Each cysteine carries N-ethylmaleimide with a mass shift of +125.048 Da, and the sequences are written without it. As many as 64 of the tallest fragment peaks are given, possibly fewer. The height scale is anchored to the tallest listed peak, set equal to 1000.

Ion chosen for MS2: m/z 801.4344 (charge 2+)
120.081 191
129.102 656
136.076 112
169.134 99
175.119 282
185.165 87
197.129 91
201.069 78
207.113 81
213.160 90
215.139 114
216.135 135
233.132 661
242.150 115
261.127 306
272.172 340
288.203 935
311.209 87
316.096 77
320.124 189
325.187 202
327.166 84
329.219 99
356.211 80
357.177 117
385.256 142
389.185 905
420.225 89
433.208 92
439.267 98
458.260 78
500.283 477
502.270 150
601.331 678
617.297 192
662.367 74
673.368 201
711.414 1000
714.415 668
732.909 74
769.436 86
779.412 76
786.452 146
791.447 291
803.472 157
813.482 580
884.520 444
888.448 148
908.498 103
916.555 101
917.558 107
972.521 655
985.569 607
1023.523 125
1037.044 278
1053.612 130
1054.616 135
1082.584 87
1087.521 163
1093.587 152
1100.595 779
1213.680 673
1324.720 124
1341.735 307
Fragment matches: y1 = 175.119 | y2 = 288.203 | y4 = 500.283 | y5 = 601.331 | y6 = 714.415 | y7 = 813.482 | y8 = 884.520 | y9 = 985.569 | y10 = 1100.595 | y11 = 1213.680 | y12 = 1341.735 | b2 = 261.127 | b3 = 389.185 | b4 = 502.270 | b5 = 617.297 | b8 = 888.448 | y10-H2O = 1082.584 | y12-NH3 = 1324.720 | y12-H2O²⁺ = 662.367 | b2-CH4SO = 197.129 | b3-CH4SO = 325.187 | a2 = 233.132 | precursor-CH4SO²⁺ = 769.436 | VI-CO internal = 185.165 | VI internal = 213.160 | IT internal = 215.139 | LQ internal = 242.150 | QLD internal = 357.177
ID: M[Oxidation]LQLDTAVITPDLR
Certainty: confident
Other candidates: none
PTMs: oxidation on M1
Elemental formula: C69H120N18O23S
Calculated mass: 1600.8494 Da
Bond coverage: 11 of 13
Order not shown by the fragments: M1-L2, P11-D12

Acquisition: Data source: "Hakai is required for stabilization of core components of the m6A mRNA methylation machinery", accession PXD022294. The sample was prepared from Drosophila melanogaster. Experimental condition: strain: S2R+; material: cells; genotype: control knockdown (lacZ dsRNA). Proteins were cut into peptides with trypsin. Fragmentation was carried out by HCD, with Q Exactive Plus as the instrument.